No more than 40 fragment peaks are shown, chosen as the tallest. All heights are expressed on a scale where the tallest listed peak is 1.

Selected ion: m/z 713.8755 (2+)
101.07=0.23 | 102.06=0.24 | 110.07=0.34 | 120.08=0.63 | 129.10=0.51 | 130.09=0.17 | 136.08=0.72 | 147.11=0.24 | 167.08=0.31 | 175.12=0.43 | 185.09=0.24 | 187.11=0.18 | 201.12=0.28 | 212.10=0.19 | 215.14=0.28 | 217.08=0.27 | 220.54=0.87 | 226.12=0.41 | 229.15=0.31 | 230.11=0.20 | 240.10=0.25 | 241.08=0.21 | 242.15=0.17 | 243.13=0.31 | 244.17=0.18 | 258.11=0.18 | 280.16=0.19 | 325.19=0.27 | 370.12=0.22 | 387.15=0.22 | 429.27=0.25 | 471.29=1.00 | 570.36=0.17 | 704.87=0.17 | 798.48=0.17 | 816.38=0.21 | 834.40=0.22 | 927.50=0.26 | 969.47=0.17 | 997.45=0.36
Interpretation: QEEIEVEVPQVK (confidence 99%)
Modifications: none
Chemical formula: C62H103N15O23
Monoisotopic mass: 1425.7351 Da
Error: +0.9 ppm
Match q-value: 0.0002
Source protein: Alveolin domain containing intermediate filament IMC6 (BN1205_087265, A0A0F7UR59)
Protein's organism: Toxoplasma gondii
Stretches of unproven order: Q1-E2, I4-E5, V6-E7, P9-V11
Fragment assignments:
101.07: a1
102.06: Imm-E
129.10: y1-H2O
130.09: y1-NH3
147.11: y1
229.15: y2-NH3
230.11: a2
240.10: b2-H2O
241.08: b2-NH3
258.11: b2
325.19: internal VPQ
370.12: b3-NH3
387.15: b3
471.29: y4
570.36: y5
704.87: p-H2O(2+)
798.48: y7

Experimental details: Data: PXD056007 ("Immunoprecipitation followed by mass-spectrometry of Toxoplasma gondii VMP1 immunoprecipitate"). Material from Toxoplasma gondii RH was analysed. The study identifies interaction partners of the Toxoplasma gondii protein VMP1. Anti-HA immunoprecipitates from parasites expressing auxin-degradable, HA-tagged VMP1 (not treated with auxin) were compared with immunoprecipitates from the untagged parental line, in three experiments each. Experimental condition: strain: RH TIR1; material: tachyzoites grown in human foreskin fibroblasts; genotype: VMP1 auxin-inducible degron, HA-tagged; treatment: no auxin (IAA); time: 48 h post-infection; extract: anti-HA immunoprecipitate. Digestion was done with trypsin. The fragmentation method was HCD, and the measurements were made on Q Exactive HF.